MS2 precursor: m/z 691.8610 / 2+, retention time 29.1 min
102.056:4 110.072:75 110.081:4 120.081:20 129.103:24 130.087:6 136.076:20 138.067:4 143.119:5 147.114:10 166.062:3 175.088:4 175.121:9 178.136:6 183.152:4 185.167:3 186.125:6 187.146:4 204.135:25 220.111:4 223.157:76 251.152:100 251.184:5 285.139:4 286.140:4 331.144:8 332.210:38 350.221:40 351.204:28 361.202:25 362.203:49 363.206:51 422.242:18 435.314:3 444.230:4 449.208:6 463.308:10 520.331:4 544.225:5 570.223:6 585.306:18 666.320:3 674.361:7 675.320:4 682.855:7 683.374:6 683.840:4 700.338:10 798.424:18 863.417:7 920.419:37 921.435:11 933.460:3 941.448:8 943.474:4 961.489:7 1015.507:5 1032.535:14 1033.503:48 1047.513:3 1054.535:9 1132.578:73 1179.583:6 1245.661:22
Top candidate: HLVIGYDYAFGK - 0.99
Mods: none
Calculated monoisotopic mass: 1381.7030 Da
Precursor error: +3.2 ppm
Intensity explained: 73%
Cleavages seen: 11 of 11
Protein match: Riboflavin biosynthesis protein (C3Y92_17335, A0A4P6I4J4)
Protein positions: 119-130
Order taken from the database: none
Fragment annotation: b2 at 251.15; a2 at 223.16; imm(H) at 110.07; y10 at 1132.58; y9 at 1033.50; b3 at 350.22; b3-H2O at 332.21; y8 at 920.42; y3 at 351.20; y2 at 204.14; y1-H2O at 129.10; y11 at 1245.66; imm(F) at 120.08; imm(Y) at 136.08; y5 at 585.31; b7 at 798.42; y4 at 422.24; b9 at 1032.54; b4 at 463.31; y6 at 700.34; y1 at 147.11; prec-H2O²⁺ at 682.86; b8 at 961.49; y2-H2O at 186.13; b10 at 1179.58; y1-NH3 at 130.09; internal IGYD at 449.21; y9-H2O at 1015.51; b8-H2O at 943.47; b5 at 520.33; a4 at 435.31

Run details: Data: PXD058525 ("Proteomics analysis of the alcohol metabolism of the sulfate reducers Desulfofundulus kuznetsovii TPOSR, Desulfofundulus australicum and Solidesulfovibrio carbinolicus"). Experimental condition: material: cells; genotype: wild type; treatment: electron donor: methanol; dose: 20 mM; medium: sulfate basal medium with cobalt and vitamin B12; time: mid-exponential phase. Cleavage enzyme: trypsin. Instrument: Orbitrap Exploris 480; fragmentation: HCD.